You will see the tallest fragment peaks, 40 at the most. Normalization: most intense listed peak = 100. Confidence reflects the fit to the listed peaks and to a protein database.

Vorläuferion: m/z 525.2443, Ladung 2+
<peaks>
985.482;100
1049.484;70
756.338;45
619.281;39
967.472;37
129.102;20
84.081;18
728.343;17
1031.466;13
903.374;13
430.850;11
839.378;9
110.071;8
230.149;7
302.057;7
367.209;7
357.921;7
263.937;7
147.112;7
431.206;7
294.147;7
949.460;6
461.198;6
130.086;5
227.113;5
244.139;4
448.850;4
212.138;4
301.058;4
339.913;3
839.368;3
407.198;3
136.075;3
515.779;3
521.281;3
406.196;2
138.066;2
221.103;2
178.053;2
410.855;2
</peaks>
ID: SRYPDHM(ox)K (99%)
Modifications: oxidation on M7 | Formula: C44H68N14O14S | Calculated monoisotopic mass: 1048.4760 Da | Error: -1.9 ppm | Explained intensity: 56% | Bonds covered: 5 of 7 | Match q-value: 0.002 | Species: Aequorea victoria | Peptide ends: one end was not made by the enzyme
Identified fragments:
1049.484,p
756.338,b6
619.281,b5
129.102,y1-H2O
84.081,imm(K-NH3)
728.343,a6
903.374,b7
839.378,b7-CH4SO
110.071,imm(H)
230.149,y2-CH4SO
367.209,y3-CH4SO
147.112,y1
431.206,y3
294.147,y2
130.086,y1-NH3
227.113,b2-NH3
244.139,b2
407.198,b3
136.075,imm(Y)

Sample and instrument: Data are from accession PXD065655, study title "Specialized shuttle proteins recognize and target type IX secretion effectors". Species: Flavobacterium johnsoniae. Experimental condition: strain: CJ1827 (streptomycin-resistant derivative of ATCC 17061); material: cell lysate; medium: Casitone Yeast Extract (CYE); extract: anti-GFP co-immunoprecipitation after DSSO cross-linking. The proteins had been digested by trypsin. The instrument used was Q Exactive Plus. The software merged each recognised isotope cluster into one peak at charge 1.